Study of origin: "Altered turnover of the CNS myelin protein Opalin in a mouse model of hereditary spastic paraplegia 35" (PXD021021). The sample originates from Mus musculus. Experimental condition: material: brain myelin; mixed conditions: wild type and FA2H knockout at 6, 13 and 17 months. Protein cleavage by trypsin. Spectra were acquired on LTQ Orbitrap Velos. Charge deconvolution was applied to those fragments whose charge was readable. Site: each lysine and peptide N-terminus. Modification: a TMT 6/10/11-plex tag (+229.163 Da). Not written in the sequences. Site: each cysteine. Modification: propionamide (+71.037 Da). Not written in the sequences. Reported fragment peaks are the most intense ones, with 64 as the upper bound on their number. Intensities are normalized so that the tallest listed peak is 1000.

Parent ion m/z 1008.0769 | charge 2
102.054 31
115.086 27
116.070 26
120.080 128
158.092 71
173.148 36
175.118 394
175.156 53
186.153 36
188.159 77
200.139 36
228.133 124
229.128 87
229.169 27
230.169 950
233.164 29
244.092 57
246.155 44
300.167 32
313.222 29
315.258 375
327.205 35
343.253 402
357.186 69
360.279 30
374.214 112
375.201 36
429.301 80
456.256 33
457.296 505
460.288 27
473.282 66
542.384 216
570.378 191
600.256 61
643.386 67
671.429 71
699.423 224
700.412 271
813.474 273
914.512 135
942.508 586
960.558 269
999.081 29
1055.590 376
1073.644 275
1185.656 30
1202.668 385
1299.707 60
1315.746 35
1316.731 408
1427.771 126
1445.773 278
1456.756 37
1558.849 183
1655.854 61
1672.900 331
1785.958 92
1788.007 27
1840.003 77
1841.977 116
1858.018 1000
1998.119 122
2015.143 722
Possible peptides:
* LNLENEIFIGGLVGAAR (confidence 0.99)
Modified residues: only the fixed ones
Theoretical neutral mass: 2014.1414 Da
Intensity explained: 79%
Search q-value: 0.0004
Residues whose order the peaks leave open: N5-E6, G11-L12, G14-A15
Identified fragments: 230.17 -> whole tag | 2015.14 -> prec | 942.51 -> b6 | 457.30 -> b2 | 1316.73 -> y13 | 343.25 -> b1 | 175.12 -> y1 | 1202.67 -> b8 | 1055.59 -> b7 | 315.26 -> a1 | 1672.90 -> y16 | 1445.77 -> y14 | 1073.64 -> y11 | 700.41 -> y8 | 960.56 -> y10 | 699.42 -> b4 | 542.38 -> a3 | 570.38 -> b3 | 1558.85 -> y15 | 914.51 -> a6 | 120.08 -> imm(F) | 1427.77 -> y14-H2O | 228.13 -> int(NL) | 374.21 -> y4 | 229.13 -> y2-NH3 | 429.30 -> a2 | 671.43 -> a4 | 158.09 -> y1-NH3 | 357.19 -> y4-NH3 | 643.39 -> y7 | 473.28 -> y5 | 1299.71 -> y13-NH3 | 244.09 -> int(EN) | 246.16 -> y2 | 200.14 -> int(NL-CO) | 375.20 -> int(FIGG) | 1315.75 -> b9 | 327.21 -> int(GGLV) | 456.26 -> y5-NH3 | 300.17 -> y3-NH3 | 102.05 -> imm(E)